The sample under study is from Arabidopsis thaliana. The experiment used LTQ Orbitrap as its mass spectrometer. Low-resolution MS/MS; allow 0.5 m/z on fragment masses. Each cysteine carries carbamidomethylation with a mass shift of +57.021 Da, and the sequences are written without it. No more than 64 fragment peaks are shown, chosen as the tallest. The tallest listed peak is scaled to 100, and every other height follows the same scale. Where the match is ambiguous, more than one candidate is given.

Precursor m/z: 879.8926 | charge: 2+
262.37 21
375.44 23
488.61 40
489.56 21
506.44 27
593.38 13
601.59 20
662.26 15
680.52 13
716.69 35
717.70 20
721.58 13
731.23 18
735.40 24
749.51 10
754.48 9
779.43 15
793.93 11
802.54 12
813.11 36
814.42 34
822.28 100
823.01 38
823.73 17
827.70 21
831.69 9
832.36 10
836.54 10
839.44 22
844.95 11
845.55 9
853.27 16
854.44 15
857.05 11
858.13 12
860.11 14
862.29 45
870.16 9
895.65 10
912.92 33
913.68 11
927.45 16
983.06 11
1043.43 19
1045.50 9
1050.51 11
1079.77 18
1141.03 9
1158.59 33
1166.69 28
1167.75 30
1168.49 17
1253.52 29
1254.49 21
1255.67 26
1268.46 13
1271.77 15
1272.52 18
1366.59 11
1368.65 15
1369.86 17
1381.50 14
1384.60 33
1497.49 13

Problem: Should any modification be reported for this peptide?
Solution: Yes, it bears phosphorylation on S8.

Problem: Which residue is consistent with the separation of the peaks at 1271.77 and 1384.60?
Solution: It works out to 112.83, which fits leucine or isoleucine (L/I) (residue mass 113.08).

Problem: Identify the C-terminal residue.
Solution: Arginine [R].

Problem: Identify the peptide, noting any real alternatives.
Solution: SSDTDSSS[Phospho]PVDLLLSR
Est. probability: 95%

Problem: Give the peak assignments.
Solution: 262.37 (y2 or a3) | 375.44 (y3) | 488.61 (y4) | 506.44 (b5) | 593.38 (b6) | 601.59 (y5) | 680.52 (b7) | 716.69 (y6) | 717.70 (y6+i) | 749.51 (b8-H3PO4) | 836.54 (y15²⁺) | 895.65 (y8-NH3) | 912.92 (y8) | 1043.43 (b10) | 1079.77 (y9) | 1158.59 (b11) | 1166.69 (y10) | 1253.52 (b12-H2O or y11) | 1271.77 (b12) | 1366.59 (b13-H2O) | 1368.65 (y12) | 1384.60 (b13)